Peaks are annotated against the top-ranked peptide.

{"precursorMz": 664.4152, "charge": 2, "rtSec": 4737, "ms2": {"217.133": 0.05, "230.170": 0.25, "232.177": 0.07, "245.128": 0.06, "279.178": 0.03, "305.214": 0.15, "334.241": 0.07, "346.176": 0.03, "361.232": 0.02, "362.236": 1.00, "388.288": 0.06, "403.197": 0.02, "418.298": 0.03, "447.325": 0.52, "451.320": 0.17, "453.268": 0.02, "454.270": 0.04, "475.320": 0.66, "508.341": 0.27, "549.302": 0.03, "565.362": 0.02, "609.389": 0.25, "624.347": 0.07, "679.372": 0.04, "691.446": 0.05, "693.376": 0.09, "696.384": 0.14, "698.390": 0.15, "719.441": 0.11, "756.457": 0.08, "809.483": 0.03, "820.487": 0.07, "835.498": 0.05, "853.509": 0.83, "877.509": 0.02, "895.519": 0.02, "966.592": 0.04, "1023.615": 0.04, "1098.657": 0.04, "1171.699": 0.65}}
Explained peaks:
451.320 y1 +K[TMTpro]
508.341 y2 +G
609.389 y3 +T
756.457 y4 +F
853.509 y5 +P
966.592 y6 +I
362.236 b1 +[TMTpro]-G
475.320 b2 +I
719.441 b4 +PF
820.487 b5 +T
877.509 b6 +G
835.498 y5-H2O
334.241 a1
447.325 a2
691.446 a4
217.133 int. PF-CO
245.128 int. PF
346.176 int. PFT
403.197 int. PFTG
305.214 cleaved tag
Matches: {"[TMTpro]-GIPFTGK[TMTpro]": "99%"}
Modified residues: a TMTpro tag on the N-terminus and a TMTpro tag on K7
Molecular formula: C50[13C]14H104N10[15N]4O15
Calculated monoisotopic mass: 1326.8157 Da
Backbone bonds with an ion: 6 of 6
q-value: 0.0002
From protein: Alpha-2-macroglobulin (A2M, Q7SIH1)
Species: Bos taurus
Measured neutral mass: 1326.816 Da

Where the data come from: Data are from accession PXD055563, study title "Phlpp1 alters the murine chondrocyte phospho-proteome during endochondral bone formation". The sample was prepared from Mus musculus. Sample conditions: material: chondrocytes; extract: total protein (unenriched); fraction: 07. enzyme=trypsin. The data come from Orbitrap Fusion Lumos.